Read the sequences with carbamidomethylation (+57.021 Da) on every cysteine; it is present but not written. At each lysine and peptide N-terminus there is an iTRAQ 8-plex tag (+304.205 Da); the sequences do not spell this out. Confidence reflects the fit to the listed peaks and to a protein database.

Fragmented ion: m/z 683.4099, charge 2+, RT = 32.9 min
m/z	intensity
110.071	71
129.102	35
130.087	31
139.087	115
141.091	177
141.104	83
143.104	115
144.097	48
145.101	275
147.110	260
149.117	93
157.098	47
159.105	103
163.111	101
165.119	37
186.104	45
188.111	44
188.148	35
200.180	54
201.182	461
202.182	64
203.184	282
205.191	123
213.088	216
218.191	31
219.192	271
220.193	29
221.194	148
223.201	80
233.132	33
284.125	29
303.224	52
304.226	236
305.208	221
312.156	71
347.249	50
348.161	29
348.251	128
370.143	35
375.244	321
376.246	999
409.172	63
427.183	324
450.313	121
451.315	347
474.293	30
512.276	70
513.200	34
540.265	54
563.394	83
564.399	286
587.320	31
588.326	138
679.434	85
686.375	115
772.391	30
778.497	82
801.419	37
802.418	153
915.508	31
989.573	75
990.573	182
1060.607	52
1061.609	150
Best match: APDVDIK
Confidence: toss-up, 50%
Lower-ranked matches: APDVDLK - toss-up, 50%
The I/L forms fit the peaks equally well.
Assigned peaks, assuming the first: 305.208 (intact tag); 312.156 (internal PDV); 348.251 (a1); 376.246 (b1); 427.183 (internal PDVD); 451.315 (y1); 540.265 (internal PDVDI); 564.399 (y2); 588.326 (b3); 679.434 (y3); 778.497 (y4); 802.418 (b5); 915.508 (b6); 990.573 (y6)

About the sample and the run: Taxon: Capra hircus. Sample details: strain: Anhui white goat; material: ovary; itraq mix: prepubertal and pubertal ovaries. Cleavage enzyme: trypsin. Tandem mass spectra were obtained on Q Exactive HF.